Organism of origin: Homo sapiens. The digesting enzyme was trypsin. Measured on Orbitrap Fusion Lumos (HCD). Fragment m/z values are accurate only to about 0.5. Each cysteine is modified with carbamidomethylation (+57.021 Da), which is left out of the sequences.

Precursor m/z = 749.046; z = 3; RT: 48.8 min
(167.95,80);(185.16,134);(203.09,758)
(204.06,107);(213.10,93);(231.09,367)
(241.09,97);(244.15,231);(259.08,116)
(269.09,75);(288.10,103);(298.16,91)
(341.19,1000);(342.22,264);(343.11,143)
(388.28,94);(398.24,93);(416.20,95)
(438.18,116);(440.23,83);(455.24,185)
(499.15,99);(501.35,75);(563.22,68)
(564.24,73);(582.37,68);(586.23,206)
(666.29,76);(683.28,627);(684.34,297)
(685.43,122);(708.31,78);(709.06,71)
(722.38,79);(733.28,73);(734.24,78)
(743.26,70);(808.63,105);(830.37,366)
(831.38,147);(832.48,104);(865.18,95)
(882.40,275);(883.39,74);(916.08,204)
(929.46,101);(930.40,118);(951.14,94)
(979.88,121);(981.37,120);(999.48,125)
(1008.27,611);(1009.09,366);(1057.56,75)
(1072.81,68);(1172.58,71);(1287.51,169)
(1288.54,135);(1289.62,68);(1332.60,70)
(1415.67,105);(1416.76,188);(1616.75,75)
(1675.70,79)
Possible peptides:
1) TEGGATLTVKDDQVFPMNPPK [near certain, 99%]
Modified residues: none
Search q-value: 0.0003
Protein match: Myosin-2 (MYH2, Q9UKX2)
Residues: 64-84
Taxon: Homo sapiens
Neutral mass: 2244.116 Da
Residues whose order the peaks leave open: T8-K10, V14-F15, P20-K21
What each peak is: 341.19 is y3+, 203.09 is a2+, 683.28 is y6+, 1008.27 is y19++, 231.09 is b2+, 830.37 is y7+ or b9+, 684.34 is y6+ iso1, 244.15 is y2+, 586.23 is y5+, 455.24 is y4+, 1287.51 is y11+, 1288.54 is y11+ iso1, 999.48 is y19-NH3++ or y19-H2O++, 979.88 is y18++, 438.18 is y4-NH3+, 259.08 is b6++, 808.63 is y14++, 1415.67 is y12+ or b14+, 288.10 is b3+, 929.46 is y8+, 499.15 is b6-H2O+, 865.18 is y15++, 416.20 is b5+, 951.14 is y17++, 213.10 is b2-H2O+, 666.29 is y6-NH3+, 1057.56 is y9+, 1172.58 is y10+, 743.26 is parent-H2O+++, 1072.81 is y20++